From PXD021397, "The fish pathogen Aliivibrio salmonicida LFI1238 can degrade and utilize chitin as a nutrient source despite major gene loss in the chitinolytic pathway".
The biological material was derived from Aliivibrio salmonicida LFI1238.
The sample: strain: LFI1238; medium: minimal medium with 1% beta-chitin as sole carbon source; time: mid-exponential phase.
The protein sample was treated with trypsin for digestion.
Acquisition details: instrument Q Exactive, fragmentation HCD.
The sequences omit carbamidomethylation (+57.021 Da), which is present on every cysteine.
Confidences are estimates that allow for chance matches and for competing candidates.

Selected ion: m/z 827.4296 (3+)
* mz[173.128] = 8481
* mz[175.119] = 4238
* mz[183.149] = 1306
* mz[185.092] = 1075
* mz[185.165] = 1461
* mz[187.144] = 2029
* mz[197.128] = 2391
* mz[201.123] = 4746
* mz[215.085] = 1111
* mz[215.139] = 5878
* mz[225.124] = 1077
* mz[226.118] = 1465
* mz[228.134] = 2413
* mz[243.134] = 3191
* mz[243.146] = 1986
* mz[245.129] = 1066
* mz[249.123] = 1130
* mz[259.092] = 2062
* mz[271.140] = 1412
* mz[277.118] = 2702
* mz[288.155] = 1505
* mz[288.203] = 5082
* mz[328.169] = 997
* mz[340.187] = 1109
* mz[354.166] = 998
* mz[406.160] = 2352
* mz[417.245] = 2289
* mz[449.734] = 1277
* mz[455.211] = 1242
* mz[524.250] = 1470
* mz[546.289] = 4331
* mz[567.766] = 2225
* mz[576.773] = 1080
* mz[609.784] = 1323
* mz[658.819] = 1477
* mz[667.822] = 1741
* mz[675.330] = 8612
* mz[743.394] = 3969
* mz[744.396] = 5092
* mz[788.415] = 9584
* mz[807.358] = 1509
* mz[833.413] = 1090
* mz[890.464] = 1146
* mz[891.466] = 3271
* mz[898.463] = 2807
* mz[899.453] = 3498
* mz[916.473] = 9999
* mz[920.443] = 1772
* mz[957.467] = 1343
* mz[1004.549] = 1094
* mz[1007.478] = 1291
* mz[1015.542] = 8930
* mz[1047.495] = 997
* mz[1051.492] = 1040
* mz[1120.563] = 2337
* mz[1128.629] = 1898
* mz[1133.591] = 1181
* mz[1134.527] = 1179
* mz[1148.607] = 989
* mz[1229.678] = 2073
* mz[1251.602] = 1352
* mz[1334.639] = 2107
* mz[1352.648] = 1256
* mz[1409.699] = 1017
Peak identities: 175.119 = y1; 288.203 = y2; 417.245 = y3; 546.289 = y4; 675.330 = y5; 788.415 = y6; 916.473 = y7; 1015.542 = y8; 1128.629 = y9; 1229.678 = y10; 201.123 = b2; 288.155 = b3; 1007.478 = b9; 1120.563 = b10; 1251.602 = b11; 1352.648 = b12; 898.463 = y7-H2O; 899.453 = y7-NH3; 449.734 = y7-H2O++; 1334.639 = b12-H2O; 667.822 = b12-H2O++; 173.128 = a2; 185.092 = SP internal; 187.144 = TL-CO internal; 197.128 = TL-H2O internal; 215.139 = TL internal; 225.124 = EL-H2O internal; 226.118 = PQ internal; 228.134 = VQ internal; 243.134 = EL internal; 259.092 = EE internal
Interpretation: TVSPQLHDELMTLVQIEEELR
Certainty: almost certain, 99%
PTMs: none
Chemical formula: C107H178N28O37S
Calculated mass: 2479.2628 Da
Mass error: +1.7 ppm
Share of listed intensity explained: 68%
Bonds covered: 14 of 20
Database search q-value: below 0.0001
Source protein: D-ribose pyranase (rbsD, B6EKH2)
Species: Aliivibrio salmonicida
Precursor neutral mass: 2479.267 Da
Residues the ladder does not order: T1-V2, P4-E9